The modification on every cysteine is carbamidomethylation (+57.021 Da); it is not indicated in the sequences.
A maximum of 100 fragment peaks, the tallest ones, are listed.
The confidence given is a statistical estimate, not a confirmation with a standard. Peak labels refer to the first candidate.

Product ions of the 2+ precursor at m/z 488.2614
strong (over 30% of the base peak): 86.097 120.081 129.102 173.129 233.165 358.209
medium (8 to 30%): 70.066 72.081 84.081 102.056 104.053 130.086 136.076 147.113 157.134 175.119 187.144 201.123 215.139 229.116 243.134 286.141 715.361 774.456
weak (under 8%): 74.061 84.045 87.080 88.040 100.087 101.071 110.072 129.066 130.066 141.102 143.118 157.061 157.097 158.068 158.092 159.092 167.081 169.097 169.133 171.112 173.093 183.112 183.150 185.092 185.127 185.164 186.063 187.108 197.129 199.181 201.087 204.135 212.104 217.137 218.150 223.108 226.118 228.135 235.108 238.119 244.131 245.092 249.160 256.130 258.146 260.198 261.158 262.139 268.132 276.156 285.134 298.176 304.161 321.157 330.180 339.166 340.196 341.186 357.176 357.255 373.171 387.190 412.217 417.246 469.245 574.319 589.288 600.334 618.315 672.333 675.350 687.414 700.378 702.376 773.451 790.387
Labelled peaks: 70.066 = imm P, 84.045 = imm E-H2O, 84.081 = imm K-NH3, 86.097 = imm L/I, 88.040 = imm D, 102.056 = imm E, 120.081 = imm F, 129.102 = y1-H2O, 130.086 = y1-NH3, 147.113 = y1, 233.165 = a2, 244.131 = y4^2, 261.158 = b2, 340.196 = y3-H2O, 341.186 = y3-NH3, 358.209 = y3, 469.245 = y4-H2O, 600.334 = y5, 618.315 = b5, 715.361 = b6
Potential peptides:
* FIDLEPNK, probability 0.98
Modifications: none; Monoisotopic mass: 974.5073 Da; Precursor error: +1.0 ppm; Bonds covered: 6 of 7; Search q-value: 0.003; Neutral mass: 974.508 Da

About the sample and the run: The study's record names Caenorhabditis elegans and Homo sapiens. The sample was digested using trypsin. Instrument: Q Exactive HF, HCD.